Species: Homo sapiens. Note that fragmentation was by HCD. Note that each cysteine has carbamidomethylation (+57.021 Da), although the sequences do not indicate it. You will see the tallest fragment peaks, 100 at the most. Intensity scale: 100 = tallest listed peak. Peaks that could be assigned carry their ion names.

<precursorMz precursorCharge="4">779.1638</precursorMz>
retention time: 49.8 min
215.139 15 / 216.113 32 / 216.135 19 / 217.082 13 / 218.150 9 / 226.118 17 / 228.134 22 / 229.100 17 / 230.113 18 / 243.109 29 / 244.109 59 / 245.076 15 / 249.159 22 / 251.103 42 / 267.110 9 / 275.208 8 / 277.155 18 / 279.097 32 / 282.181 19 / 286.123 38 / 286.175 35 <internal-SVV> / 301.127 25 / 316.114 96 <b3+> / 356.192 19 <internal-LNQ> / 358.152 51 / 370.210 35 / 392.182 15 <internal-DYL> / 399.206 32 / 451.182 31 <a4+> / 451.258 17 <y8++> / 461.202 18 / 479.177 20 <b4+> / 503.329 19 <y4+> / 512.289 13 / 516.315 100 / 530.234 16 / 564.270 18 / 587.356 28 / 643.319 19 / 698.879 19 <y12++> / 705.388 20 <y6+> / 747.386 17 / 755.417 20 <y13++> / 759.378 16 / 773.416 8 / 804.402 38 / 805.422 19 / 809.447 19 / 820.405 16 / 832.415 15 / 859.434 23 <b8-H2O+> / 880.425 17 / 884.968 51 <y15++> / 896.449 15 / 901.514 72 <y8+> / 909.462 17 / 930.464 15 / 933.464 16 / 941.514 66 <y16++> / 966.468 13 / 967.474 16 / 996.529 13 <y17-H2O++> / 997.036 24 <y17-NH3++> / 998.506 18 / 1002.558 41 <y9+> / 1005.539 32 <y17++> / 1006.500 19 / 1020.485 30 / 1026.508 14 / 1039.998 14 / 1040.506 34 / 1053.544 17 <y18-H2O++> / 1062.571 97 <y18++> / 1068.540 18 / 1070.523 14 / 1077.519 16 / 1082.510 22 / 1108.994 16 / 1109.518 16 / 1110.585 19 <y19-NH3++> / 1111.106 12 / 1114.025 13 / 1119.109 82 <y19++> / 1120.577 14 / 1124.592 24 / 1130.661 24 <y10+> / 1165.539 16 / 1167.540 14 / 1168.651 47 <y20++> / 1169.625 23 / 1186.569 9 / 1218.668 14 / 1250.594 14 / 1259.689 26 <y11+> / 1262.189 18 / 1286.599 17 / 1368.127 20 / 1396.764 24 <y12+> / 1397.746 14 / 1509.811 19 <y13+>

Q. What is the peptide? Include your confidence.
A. AEDYLSVVLNQLCVLHEKTPVSDRVTK - high

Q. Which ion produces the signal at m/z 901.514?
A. m/z: 901.514 | Ion: y8+ | Description: the last 8 residues (PVSDRVTK), charge 1+

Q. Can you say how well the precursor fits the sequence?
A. Calculated m/z: 779.1629; error: +1.1 ppm.